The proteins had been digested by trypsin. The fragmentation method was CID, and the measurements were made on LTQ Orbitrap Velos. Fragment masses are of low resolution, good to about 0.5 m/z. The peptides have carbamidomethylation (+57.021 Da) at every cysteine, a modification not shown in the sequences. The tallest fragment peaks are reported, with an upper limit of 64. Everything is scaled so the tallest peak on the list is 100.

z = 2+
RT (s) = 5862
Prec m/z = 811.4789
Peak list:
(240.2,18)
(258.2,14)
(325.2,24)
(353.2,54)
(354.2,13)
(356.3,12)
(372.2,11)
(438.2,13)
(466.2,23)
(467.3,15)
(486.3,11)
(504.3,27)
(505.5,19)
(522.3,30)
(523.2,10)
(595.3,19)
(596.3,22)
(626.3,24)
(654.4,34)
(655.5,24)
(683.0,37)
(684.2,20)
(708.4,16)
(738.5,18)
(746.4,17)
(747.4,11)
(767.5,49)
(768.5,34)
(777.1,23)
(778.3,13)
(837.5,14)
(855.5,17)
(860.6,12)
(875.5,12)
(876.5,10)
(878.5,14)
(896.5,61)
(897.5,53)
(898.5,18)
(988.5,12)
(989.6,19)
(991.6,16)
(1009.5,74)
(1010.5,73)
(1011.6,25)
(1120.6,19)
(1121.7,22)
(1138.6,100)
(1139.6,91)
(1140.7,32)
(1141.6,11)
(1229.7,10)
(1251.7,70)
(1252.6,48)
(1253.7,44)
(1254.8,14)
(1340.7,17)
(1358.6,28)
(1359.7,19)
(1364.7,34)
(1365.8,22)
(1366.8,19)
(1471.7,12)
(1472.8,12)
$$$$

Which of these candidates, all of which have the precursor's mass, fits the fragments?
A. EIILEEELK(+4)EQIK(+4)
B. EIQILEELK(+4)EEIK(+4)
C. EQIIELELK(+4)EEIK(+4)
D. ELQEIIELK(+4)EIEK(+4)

C, which is EQIIELELK(+4)EEIK(+4). Matched b and y ions per candidate: 4 for A, 12 for B, 17 for C and 12 for D.

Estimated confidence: 99%
Assigned peaks:
m/z 1138.6: y9
m/z 1139.6: y9 isotope
m/z 1009.5: y8
m/z 1251.7: y10
m/z 896.5: y7
m/z 353.2: b3-H2O
m/z 767.5: y6
m/z 1252.6: y10 isotope
m/z 683.0: y11++
m/z 1364.7: y11
m/z 654.4: y5
m/z 522.3: y4
m/z 1358.6: b11
m/z 504.3: y4-H2O
m/z 626.3: y10++
m/z 466.2: b4-H2O
m/z 1365.8: y11 isotope
m/z 596.3: b5-NH3
m/z 595.3: b5-H2O
m/z 1120.6: y9-H2O
m/z 1359.7: b11 isotope
m/z 855.5: b7
m/z 1340.7: b11-H2O
m/z 991.6: y8-H2O
m/z 708.4: b6-H2O
m/z 878.5: y7-H2O
m/z 354.2: b3-H2O isotope
m/z 1471.7: b12
m/z 1472.8: b12 isotope
m/z 523.2: y4 isotope
m/z 1229.7: b10